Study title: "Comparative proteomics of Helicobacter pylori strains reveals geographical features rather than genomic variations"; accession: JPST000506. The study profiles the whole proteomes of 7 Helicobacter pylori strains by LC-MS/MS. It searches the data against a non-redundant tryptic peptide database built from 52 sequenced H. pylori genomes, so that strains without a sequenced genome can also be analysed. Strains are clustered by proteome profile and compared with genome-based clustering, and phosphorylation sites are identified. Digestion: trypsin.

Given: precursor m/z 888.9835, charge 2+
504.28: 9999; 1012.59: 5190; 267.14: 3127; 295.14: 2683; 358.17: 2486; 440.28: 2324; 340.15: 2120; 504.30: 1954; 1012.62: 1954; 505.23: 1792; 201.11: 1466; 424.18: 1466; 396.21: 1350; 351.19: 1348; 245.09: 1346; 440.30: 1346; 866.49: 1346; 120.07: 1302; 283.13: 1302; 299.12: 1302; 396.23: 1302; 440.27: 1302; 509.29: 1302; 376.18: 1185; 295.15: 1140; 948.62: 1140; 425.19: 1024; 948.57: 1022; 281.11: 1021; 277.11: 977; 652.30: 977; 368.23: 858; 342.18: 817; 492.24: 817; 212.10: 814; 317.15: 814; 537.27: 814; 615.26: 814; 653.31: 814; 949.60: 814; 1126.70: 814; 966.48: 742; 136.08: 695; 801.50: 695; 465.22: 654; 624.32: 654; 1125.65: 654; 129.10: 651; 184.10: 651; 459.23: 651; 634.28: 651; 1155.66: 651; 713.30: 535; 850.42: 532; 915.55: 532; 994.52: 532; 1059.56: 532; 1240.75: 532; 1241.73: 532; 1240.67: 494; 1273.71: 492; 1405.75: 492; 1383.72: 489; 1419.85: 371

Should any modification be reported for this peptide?
Yes, record oxidation on M13.

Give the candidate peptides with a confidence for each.
FFELDIPNALIPM(+15.99)IK, 99%

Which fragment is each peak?
y4 = 504.28; y9 = 1012.59; b2 = 295.14; y4-CH4SO = 440.28; internal-FELD = 505.23; b5 = 652.30; b4 = 537.27; y7 = 801.50; y10 = 1125.65; b5-H2O = 634.28; y8 = 915.55; y11 = 1240.67

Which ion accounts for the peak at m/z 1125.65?
The peak at m/z 1125.65 is assigned to y10, which represents the last 10 residues (IPNALIPMIK), charge 1+.

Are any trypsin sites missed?
It has none.

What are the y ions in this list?
y4, y7, y8, y9, y10 and y11.

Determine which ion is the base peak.
What appears at m/z 504.28 is y4, namely the last 4 residues (PMIK), charge 1+.